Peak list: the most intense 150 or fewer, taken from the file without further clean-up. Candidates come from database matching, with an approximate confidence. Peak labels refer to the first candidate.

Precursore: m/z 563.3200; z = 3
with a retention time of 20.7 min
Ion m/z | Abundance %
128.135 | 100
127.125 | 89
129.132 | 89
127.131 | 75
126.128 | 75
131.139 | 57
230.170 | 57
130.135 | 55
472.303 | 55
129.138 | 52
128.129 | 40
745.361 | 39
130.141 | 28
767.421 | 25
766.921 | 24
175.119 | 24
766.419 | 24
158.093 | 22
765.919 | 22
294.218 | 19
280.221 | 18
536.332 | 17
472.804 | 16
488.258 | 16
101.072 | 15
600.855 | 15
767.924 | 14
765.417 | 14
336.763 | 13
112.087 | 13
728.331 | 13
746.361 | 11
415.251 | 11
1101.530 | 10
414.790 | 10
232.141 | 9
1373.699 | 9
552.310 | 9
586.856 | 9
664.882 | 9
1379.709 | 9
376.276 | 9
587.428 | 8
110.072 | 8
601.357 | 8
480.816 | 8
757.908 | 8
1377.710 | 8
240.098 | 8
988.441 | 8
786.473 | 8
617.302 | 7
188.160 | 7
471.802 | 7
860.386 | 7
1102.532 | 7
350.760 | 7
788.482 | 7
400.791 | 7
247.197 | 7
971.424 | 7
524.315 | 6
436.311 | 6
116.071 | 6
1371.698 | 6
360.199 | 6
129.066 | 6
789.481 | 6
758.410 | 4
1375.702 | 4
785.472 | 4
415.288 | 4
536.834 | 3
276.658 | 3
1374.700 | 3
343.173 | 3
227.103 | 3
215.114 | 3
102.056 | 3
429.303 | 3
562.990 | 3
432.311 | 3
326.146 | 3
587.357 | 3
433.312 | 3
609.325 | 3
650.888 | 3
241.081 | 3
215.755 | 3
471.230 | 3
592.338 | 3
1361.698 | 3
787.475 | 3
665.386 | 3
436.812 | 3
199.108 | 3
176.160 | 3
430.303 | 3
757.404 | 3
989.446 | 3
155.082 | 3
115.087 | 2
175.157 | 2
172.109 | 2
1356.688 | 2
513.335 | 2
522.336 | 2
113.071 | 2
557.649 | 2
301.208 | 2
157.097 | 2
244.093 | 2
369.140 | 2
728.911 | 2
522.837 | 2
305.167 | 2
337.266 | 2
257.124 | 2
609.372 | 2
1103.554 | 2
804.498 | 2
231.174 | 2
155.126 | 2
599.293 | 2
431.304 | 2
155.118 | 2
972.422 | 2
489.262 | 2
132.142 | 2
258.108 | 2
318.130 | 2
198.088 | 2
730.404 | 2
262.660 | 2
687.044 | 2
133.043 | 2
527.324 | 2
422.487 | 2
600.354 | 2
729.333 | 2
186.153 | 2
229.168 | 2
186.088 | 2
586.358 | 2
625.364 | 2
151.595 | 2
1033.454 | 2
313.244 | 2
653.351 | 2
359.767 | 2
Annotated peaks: 175.119 is y1 +R; 232.141 is y2 +G; 360.199 is y3 +Q; 488.258 is y4 +Q; 617.302 is y5 +E; 745.361 is y6 +Q; 860.386 is y7 +N(+0.98); 988.441 is y8 +Q; 1101.530 is y9 +I; 587.428 is b1 +(+229.16)-K(+229.16); 294.218 is b1^2; 350.760 is b2^2 +I; 414.790 is b3^2 +Q; 472.303 is b4^2 +N(+0.98); 536.332 is b5^2 +Q; 600.855 is b6^2 +E; 664.882 is b7^2 +Q; 728.911 is b8^2 +Q; 158.093 is y1-17; 215.114 is y2-17; 343.173 is y3-17; 471.230 is y4-17; 599.293 is y5-18; 728.331 is y6-17; 971.424 is y8-17; 527.324 is b5-18^2; 592.338 is b6-17^2; 557.649 is p-17^3; 186.088 is internal QG; 240.098 is internal QE-18; 244.093 is internal QN(+0.98); 257.124 is internal QQ; 258.108 is internal QE; 101.072 is imm Q; 102.056 is imm E; 112.087 is imm R-17; 230.170 is tag ion; 126.128 is tag reporter; 127.125 is tag reporter; 127.131 is tag reporter; 128.129 is tag reporter; 128.135 is tag reporter; 129.132 is tag reporter; 129.138 is tag reporter; 130.135 is tag reporter; 130.141 is tag reporter; 131.139 is tag reporter; 132.142 is tag reporter M+1; 231.174 is tag ion M+1; 415.288 is b3^2 M+1; 472.804 is b4^2 M+1; 489.262 is y4 M+1; 536.834 is b5^2 M+1; 601.357 is b6^2 M+1; 665.386 is b7^2 M+1; 729.333 is y6-17 M+1; 746.361 is y6 M+1; 972.422 is y8-17 M+1; 989.446 is y8 M+1; 1102.532 is y9 M+1
ID: (+229.16)-K(+229.16)IQN(+0.98)QEQQGR
Reliability: 0.99
Lower-ranked matches: none
PTMs: a TMT 6/10/11-plex tag on the N-terminus, a TMT 6/10/11-plex tag on K1 and deamidation on N4 | Formula: C65[13C]8H124N20[15N]2O23 | Theoretical neutral mass: 1686.9419 Da | Explained intensity: 71% | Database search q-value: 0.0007 | Neutral mass: 1686.938 Da | Residues the ladder does not order: none

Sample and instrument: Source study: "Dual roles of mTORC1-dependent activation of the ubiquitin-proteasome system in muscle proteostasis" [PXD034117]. organism=Mus musculus. Experimental condition: material: skeletal muscle. Digestion enzyme: trypsin. MS instrument: Q Exactive HF.